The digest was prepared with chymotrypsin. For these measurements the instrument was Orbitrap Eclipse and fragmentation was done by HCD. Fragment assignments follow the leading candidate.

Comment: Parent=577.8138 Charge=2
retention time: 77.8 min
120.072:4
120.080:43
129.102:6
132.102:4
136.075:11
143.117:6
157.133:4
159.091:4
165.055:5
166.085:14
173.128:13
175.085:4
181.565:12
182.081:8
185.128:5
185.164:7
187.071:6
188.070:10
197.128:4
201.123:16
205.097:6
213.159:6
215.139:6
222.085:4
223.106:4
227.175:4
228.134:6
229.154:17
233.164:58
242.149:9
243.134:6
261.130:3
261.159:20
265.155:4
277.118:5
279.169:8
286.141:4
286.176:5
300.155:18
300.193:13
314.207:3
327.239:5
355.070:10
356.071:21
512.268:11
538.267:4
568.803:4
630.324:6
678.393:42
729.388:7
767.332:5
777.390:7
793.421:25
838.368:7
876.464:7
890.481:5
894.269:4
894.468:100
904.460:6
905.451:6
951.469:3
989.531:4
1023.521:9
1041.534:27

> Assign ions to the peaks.
166.085 (y1); 265.155 (y2); 678.393 (y6); 793.421 (y7); 894.468 (y8); 1041.534 (y9); 261.159 (b2); 777.390 (b7); 890.481 (b8); 989.531 (b9); 876.464 (y8-H2O); 1023.521 (y9-H2O); 512.268 (y9-H2O++); 233.164 (a2); 568.803 (precursor-H2O++); 185.164 (internal-IV-CO); 213.159 (internal-IV); 120.080 (imm(F))

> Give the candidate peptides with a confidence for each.
IFTDGSRIVF, probability 99%

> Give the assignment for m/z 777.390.
The identity of the m/z 777.390 peak is b7: the first 7 residues (IFTDGSR), charge 1+.